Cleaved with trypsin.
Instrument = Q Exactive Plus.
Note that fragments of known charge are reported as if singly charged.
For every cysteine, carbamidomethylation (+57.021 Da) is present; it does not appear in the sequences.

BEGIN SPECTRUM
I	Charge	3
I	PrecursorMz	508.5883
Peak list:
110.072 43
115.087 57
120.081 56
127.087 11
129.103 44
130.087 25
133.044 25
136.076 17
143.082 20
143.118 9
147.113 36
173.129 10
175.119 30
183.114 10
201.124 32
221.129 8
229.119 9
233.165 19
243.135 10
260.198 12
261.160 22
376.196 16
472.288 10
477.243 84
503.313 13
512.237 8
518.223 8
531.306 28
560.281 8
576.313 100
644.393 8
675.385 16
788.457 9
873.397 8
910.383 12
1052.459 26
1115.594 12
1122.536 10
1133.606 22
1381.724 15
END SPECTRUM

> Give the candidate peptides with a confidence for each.
1) IFLEGECVVTNSR | 99%

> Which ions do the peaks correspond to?
  576.313 y5
  477.243 y4
  120.081 Imm-F
  175.119 y1
  133.044 Imm-C(cam)
  261.160 b2
  233.165 a2
  376.196 y3
  675.385 y6

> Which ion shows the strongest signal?
The signal at m/z 576.313 is annotated y5: the last 5 residues (VTNSR), charge 1+.

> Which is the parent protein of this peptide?
UDP-N-acetyl-D-mannosamine dehydrogenase (wecC, A0A2T4XUJ4), residues 194 to 206; number of other genes with the same peptide: 1.